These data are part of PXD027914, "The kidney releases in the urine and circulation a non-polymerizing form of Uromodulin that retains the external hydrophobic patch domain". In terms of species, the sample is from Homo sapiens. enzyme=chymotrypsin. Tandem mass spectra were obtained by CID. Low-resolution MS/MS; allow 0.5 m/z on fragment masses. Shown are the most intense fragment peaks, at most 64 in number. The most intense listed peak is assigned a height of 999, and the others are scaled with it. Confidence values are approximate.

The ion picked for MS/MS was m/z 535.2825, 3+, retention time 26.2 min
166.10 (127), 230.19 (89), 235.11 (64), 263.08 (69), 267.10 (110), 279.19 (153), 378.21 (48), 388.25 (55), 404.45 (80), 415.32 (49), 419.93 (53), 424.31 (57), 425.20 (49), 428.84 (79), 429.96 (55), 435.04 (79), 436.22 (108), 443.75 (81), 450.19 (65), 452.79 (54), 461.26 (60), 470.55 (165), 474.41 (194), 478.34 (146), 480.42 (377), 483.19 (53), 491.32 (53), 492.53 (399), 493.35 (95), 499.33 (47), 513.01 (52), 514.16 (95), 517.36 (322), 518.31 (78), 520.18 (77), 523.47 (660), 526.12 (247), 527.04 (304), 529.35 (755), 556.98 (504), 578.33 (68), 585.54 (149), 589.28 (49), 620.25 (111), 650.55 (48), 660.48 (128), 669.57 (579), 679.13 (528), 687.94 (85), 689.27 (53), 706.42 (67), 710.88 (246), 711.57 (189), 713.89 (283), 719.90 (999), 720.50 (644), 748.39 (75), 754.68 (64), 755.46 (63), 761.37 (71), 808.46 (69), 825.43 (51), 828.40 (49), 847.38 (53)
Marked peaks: 166.10 = y1; 230.19 = b2; 267.10 = y2; 428.84 = b8(2+); 480.42 = b15(3+); 492.53 = y5 or b9(2+); 529.35 = p-18(3+); 556.98 = b11(2+); 585.54 = b12(2+); 620.25 = y7; 660.48 = b14-18(2+); 669.57 = b14(2+); 687.94 = y14(2+); 710.88 = b15-18(2+); 719.90 = b15(2+); 748.39 = y8
ID: TKPVEAETKGAGPATF 99%
Modifications: none
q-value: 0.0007
Precursor neutral mass: 1602.826 Da